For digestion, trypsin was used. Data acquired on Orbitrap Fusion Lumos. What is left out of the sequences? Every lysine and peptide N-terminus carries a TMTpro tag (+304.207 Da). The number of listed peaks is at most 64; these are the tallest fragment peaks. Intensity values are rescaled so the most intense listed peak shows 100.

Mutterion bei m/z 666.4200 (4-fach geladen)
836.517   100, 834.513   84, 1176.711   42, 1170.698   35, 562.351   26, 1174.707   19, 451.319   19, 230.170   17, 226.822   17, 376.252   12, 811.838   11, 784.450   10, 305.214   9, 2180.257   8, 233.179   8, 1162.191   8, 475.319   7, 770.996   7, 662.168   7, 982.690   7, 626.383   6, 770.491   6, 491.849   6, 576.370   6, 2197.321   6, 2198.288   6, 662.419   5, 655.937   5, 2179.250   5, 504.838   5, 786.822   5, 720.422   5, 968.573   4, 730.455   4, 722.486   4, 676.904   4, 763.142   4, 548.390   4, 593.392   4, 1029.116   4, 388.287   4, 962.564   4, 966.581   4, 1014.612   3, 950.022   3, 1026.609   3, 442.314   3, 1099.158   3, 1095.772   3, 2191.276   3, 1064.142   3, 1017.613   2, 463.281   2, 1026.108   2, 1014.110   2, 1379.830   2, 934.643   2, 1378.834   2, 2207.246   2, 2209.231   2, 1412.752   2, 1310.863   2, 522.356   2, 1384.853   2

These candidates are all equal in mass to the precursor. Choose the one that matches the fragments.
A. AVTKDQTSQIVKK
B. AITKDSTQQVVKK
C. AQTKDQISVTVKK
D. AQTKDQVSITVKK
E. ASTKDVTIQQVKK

A

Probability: 99%
Peak annotations: 451.319 is y1; 442.314 is y2^2; 982.690 is y3; 491.849 is y3^2; 1095.772 is y4; 548.390 is y4^2; 1310.863 is y6; 655.937 is y6^2; 770.491 is y8^2; 763.142 is y12^3; 376.252 is b1; 475.319 is b2; 576.370 is b3; 504.838 is b4^2; 562.351 is b5^2; 626.383 is b6^2; 676.904 is b7^2; 720.422 is b8^2; 784.450 is b9^2; 662.168 is precursor-NH3^4; 305.214 is tag ion; 662.419 is precursor-NH3^4 isotope; 770.996 is y8^2 isotope